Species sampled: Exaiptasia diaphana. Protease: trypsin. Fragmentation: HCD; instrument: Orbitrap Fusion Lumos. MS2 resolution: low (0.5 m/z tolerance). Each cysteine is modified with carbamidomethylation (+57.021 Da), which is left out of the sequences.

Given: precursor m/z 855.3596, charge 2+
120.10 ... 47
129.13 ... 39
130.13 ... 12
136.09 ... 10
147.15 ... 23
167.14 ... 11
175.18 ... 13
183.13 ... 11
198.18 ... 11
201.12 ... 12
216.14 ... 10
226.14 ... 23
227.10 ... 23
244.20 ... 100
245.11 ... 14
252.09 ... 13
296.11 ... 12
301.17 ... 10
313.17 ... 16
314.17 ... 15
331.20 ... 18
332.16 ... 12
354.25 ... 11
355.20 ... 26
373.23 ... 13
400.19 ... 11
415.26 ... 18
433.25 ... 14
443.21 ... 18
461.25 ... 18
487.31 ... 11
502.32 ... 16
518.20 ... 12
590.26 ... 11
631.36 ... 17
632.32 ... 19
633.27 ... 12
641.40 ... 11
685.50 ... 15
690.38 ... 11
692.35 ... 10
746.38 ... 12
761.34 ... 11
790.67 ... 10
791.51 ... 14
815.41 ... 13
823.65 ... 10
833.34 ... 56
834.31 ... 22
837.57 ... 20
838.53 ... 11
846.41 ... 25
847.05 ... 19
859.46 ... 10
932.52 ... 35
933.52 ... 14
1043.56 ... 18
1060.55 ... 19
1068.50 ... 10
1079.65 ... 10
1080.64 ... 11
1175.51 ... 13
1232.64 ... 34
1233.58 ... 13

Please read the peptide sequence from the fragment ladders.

The neutral mass calculated from the precursor m/z 855.3596 and charge 2+ is 1708.705 Da.

Start at 19.018 (water plus a proton) and follow the y series from the C-terminus:
y1 147.15: +128.13 = K/Q
y3 373.23: +226.08 = a gap that could be E + P, or L/I + L/I
y4 502.32: +129.09 = E
y5 631.36: +129.04 = E
y6 746.38: +115.02 = D
y7 833.34: +86.96 = S
y8 932.52: +99.18 = V
y9 1060.55: +128.03 = K/Q
y10 1175.51: +114.96 = D
y11 1232.64: +57.13 = G
Intact peptide (MH+) less the final y ion: 477.07 = a stretch that the mass alone does not identify

These steps get as far as [477.07]GD(K/Q)VSDEE[226.08](K/Q), leaving the gaps open.

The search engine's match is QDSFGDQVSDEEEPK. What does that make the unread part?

477.07 = QDSF (calculated 477.186)
226.08 = EP (calculated 226.095)
Peptide mass: 1708.706 Da (calculated).

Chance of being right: 0.99
Ion assignments: 244.20 (y2 or b2), 833.34 (y7), 120.10 (immonium F), 129.13 (y1-H2O), 932.52 (y8), 1232.64 (y11), 846.41 (precursor-H2O++), 226.14 (b2-H2O), 147.15 (y1), 834.31 (y7 isotope), 632.32 (b6-H2O), 1060.55 (y9), 1043.56 (y9-NH3), 331.20 (b3), 461.25 (b4-NH3), 631.36 (y5), 502.32 (y4), 313.17 (b3-H2O), 791.51 (y14++), 933.52 (y8 isotope), 1175.51 (y10), 815.41 (y7-H2O), 1233.58 (y11 isotope), 373.23 (y3), 746.38 (y6), 518.20 (b5-NH3), 690.38 (y12++), 761.34 (b7-NH3), 216.14 (a2), 859.46 (b8-H2O)